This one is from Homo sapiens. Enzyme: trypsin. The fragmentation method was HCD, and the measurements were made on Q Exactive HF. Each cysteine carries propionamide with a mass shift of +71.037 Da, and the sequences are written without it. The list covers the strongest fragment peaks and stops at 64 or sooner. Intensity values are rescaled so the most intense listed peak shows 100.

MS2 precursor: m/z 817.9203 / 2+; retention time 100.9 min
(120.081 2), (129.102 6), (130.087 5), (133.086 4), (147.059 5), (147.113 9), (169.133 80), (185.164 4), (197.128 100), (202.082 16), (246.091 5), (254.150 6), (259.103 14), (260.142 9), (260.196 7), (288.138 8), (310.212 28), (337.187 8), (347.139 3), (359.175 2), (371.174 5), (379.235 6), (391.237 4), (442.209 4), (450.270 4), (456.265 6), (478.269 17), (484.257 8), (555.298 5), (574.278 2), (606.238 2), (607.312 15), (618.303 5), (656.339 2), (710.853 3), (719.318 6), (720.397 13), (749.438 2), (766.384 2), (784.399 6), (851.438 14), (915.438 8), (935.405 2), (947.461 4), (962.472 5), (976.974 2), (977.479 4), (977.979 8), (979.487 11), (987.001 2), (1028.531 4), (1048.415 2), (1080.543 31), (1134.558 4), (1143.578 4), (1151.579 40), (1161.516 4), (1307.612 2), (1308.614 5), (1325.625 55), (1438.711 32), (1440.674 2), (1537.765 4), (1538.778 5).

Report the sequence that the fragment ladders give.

For the precursor at m/z 817.9203 in charge state 2+, the neutral mass is 1633.826 Da.

y series (read from the C-terminus; start 19.018, water plus a proton):
y1 147.113: +128.095 = K
y2 260.196: +113.083 = L/I
y3 391.237: +131.041 = M
y4 478.269: +87.032 = S
y5 607.312: +129.043 = E
y6 720.397: +113.085 = L/I
y7 851.438: +131.041 = M
y8 979.487: +128.049 = Q
y9 1080.543: +101.056 = T
y10 1151.579: +71.036 = A
y11 1325.625: +174.046 = C(+71.04)
y12 1438.711: +113.086 = L/I
y13 1537.765: +99.054 = V
Remaining mass between the last y ion and MH+: 97.07 = P

In the b series, reading runs from the N-terminus and begins at a proton (1.007):
b2 197.128: +196.121 = tentatively P + V, order unknown
b3 310.212: +113.084 = L/I
b4 484.257: +174.045 = C(+71.04)
b5 555.298: +71.041 = A
b6 656.339: +101.041 = T
b7 784.399: +128.060 = Q
b8 915.438: +131.039 = M
b9 1028.531: +113.093 = L/I

Peptide match PVICATQMLESMIK; calc. mass 1633.824 Da. The ladders do not distinguish L from I.

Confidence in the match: 0.99
Ions assigned:
129.102 y1-H2O
130.087 y1-NH3
147.113 y1
169.133 a2
197.128 b2
246.091 internal CA
260.142 internal IC-CO
260.196 y2
288.138 internal IC
310.212 b3
347.139 internal CAT
359.175 internal ICA
391.237 y3
456.265 a4
478.269 y4
484.257 b4
555.298 b5
607.312 y5
656.339 b6
710.853 y12-H2O++
720.397 y6
766.384 b7-H2O
784.399 b7
851.438 y7
915.438 b8
962.472 y8-NH3
979.487 y8
1028.531 b9
1080.543 y9
1134.558 y10-NH3
1151.579 y10
1307.612 y11-H2O
1325.625 y11
1438.711 y12
1537.765 y13
1538.778 y13 13C